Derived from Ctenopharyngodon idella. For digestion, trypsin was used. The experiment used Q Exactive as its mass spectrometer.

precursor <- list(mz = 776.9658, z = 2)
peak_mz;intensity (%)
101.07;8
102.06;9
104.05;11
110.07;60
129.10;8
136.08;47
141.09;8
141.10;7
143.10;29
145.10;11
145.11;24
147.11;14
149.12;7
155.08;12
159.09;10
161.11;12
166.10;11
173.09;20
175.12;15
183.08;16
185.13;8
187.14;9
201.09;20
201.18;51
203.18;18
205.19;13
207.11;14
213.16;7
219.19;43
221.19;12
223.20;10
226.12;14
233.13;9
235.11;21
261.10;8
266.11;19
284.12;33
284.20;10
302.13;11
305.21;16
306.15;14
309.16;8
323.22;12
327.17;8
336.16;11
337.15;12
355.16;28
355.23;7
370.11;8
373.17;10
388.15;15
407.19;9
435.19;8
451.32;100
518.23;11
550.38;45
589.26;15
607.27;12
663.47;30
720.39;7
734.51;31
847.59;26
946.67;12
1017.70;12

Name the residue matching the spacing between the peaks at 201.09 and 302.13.
With a residue mass of 101.05, threonine (T) matches the gap of 101.04.

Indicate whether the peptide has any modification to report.
Yes. Modification(s): an iTRAQ 8-plex tag on K12.

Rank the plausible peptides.
- EATAYAVLALVK(+304.21) (confident)

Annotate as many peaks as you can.
451.32 [y1 +K(+304.21)] | 550.38 [y2 +V] | 663.47 [y3 +L] | 734.51 [y4 +A] | 847.59 [y5 +L] | 946.67 [y6 +V] | 1017.70 [y7 +A] | 201.09 [b2 +EA] | 302.13 [b3 +T] | 373.17 [b4 +A] | 607.27 [b6 +YA] | 183.08 [b2-H2O] | 284.12 [b3-H2O] | 355.16 [b4-H2O] | 518.23 [b5-H2O] | 589.26 [b6-H2O] | 102.06 [a1] | 173.09 [a2] | 185.13 [int(LA)] | 207.11 [int(AY-CO)] | 213.16 [int(VL)] | 235.11 [int(AY)] | 284.20 [int(AVL)] | 306.15 [int(AYA)] | 336.16 [int(TAY)] | 355.23 [int(AVLA)] | 407.19 [int(ATAY)] | 136.08 [imm(Y)]

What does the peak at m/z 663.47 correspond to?
m/z 663.47 represents y3, namely the last 3 residues (LVK), charge 1+.